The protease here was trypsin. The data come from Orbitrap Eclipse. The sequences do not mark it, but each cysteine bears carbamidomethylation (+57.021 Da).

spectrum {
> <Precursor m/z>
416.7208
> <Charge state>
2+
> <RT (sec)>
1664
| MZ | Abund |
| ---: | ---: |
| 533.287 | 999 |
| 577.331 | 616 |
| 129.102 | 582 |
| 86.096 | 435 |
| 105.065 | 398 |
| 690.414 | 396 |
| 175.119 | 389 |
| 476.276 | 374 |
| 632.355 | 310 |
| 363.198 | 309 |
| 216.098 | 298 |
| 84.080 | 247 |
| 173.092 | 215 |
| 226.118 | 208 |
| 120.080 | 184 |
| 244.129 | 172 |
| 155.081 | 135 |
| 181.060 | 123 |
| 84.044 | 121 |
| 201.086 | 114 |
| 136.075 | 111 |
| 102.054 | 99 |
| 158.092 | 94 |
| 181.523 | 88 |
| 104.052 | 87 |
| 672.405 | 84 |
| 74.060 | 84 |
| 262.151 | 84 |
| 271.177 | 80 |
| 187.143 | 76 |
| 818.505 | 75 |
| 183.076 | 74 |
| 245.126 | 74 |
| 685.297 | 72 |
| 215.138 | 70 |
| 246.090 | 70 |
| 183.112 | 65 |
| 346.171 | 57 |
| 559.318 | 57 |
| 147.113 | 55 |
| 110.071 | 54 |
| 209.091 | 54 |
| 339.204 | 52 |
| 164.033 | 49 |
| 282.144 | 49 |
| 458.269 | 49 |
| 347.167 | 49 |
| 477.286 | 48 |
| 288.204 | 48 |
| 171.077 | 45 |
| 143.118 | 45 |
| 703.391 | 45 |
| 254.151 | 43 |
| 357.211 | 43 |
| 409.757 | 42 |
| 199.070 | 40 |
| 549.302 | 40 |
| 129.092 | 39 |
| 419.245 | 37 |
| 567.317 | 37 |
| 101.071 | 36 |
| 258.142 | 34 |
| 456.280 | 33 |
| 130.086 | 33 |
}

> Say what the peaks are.
84.044 immonium E-H2O, 86.096 immonium L/I, 102.054 a1, 104.052 immonium M, 158.092 y1-NH3, 173.092 a2, 175.119 y1, 183.076 b2-H2O, 201.086 b2, 246.090 int. GGM, 271.177 y2-NH3, 282.144 b3-H2O, 288.204 y2, 419.245 y3, 533.287 y5, 632.355 y6, 703.391 y7

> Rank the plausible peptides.
  EAVGGMLR: firm

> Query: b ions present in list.
b2.